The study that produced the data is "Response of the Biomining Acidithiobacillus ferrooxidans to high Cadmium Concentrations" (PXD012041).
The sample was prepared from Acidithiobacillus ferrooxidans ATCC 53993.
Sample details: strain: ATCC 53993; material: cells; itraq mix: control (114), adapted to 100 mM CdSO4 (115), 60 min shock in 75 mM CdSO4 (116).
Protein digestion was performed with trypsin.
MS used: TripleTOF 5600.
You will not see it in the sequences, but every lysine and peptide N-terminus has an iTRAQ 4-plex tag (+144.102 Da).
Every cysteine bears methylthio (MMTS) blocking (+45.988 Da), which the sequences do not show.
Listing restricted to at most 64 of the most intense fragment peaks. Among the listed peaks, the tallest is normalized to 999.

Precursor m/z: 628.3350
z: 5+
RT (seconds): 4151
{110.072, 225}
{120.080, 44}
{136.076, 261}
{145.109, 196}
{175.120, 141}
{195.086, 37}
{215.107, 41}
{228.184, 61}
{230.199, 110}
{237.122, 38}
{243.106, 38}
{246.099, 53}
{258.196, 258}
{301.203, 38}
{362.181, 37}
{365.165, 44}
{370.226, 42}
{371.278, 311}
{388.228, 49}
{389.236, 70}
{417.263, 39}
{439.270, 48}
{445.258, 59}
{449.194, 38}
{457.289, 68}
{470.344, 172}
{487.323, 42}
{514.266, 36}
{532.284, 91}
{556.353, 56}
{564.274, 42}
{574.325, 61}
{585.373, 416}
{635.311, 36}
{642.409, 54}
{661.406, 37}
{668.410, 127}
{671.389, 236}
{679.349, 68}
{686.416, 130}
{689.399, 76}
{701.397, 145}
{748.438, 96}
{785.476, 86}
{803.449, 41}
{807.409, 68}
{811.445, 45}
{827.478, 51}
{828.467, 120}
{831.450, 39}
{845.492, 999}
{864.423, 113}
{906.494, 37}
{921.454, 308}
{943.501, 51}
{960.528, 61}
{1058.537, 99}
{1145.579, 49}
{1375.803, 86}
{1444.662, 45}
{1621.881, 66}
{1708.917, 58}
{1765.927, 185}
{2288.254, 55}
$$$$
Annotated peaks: [(175.12, "y1"), (661.41, "y4"), (748.44, "y5"), (845.49, "y6"), (960.53, "y7"), (1708.92, "y14"), (1765.93, "y15"), (258.20, "b1"), (371.28, "b2"), (470.34, "b3"), (585.37, "b4"), (686.42, "b5"), (906.49, "b7"), (827.48, "y6-H2O"), (828.47, "y6-NH3"), (943.50, "y7-NH3"), (668.41, "b5-H2O"), (230.20, "a1"), (195.09, "internal-HG"), (243.11, "internal-GGQ"), (388.23, "internal-KD"), (457.29, "internal-PSK"), (532.28, "internal-SGKD"), (556.35, "internal-PSKV"), (574.33, "internal-SKVD"), (110.07, "imm(H)"), (120.08, "imm(F)"), (136.08, "imm(Y)"), (145.11, "cleaved tag")]
Potential peptides:
#1 IIVDTYGGQGSHGGGAFSGKDPSKVDR (99%)
Modified residues: only the fixed ones
Explained intensity: 65%
From protein: S-adenosylmethionine synthase (metK, B5EN11)
Observed mass: 3136.639 Da